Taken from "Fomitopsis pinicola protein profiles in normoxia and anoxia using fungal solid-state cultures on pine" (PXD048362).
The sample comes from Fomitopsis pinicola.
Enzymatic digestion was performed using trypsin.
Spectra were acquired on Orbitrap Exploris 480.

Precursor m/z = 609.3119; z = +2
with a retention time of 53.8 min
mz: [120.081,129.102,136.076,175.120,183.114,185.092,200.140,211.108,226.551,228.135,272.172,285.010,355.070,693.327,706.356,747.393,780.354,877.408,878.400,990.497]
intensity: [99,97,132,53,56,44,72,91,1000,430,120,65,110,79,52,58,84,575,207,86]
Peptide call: LNLPSPEEYR (prob. 0.99)
Mods: none | Elemental formula: C54H84N14O18 | Error: +0.4 ppm | Backbone bonds with an ion: 5 of 9 | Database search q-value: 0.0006 | From protein: GDP-mannose 4,6-dehydratase (FOMPIDRAFT_1122381, S8EB76) | Observed mass: 1216.609 Da
Explained peaks:
| m/z | ion |
|---|---|
| 136.08 | immonium Y |
| 175.12 | y1 |
| 185.09 | internal PS |
| 200.14 | a2 |
| 211.11 | b2-NH3 |
| 228.14 | b2 |
| 693.33 | y5 |
| 780.35 | y6 |
| 877.41 | y7 |
| 990.50 | y8 |